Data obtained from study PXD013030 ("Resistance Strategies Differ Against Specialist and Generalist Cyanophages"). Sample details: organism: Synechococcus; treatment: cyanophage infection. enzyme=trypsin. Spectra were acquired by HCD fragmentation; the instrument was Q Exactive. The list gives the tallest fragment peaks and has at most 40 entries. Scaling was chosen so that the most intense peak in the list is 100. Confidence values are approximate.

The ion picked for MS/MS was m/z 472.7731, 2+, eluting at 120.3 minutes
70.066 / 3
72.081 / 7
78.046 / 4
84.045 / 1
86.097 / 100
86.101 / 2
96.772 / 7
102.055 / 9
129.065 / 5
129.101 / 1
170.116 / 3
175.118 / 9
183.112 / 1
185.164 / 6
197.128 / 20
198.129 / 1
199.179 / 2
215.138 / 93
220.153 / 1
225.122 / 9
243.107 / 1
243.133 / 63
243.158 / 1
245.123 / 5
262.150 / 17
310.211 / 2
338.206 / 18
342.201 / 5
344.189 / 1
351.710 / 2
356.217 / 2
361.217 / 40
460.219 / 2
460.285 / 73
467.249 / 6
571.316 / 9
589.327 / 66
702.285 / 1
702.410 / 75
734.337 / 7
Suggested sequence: EILEVVSR (almost certain)
Modifications: none
Calculated mass: 943.5338 Da
Mass error: -2.3 ppm
Share of listed intensity explained: 90%
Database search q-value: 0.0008
Observed mass: 943.532 Da
Stretches of unproven order: E1-I2
Interpreted peaks:
m/z 72.081: imm. V
m/z 84.045: imm. E-H2O
m/z 86.097: imm. L/I
m/z 102.055: a1
m/z 175.118: y1
m/z 215.138: a2
m/z 225.122: b2-H2O
m/z 243.133: b2
m/z 245.123: y2-NH3
m/z 262.150: y2
m/z 338.206: b3-H2O
m/z 342.201: int. LEV
m/z 344.189: y3-NH3
m/z 351.710: y6++
m/z 356.217: b3
m/z 361.217: y3
m/z 460.285: y4
m/z 467.249: b4-H2O
m/z 571.316: y5-H2O
m/z 589.327: y5
m/z 702.410: y6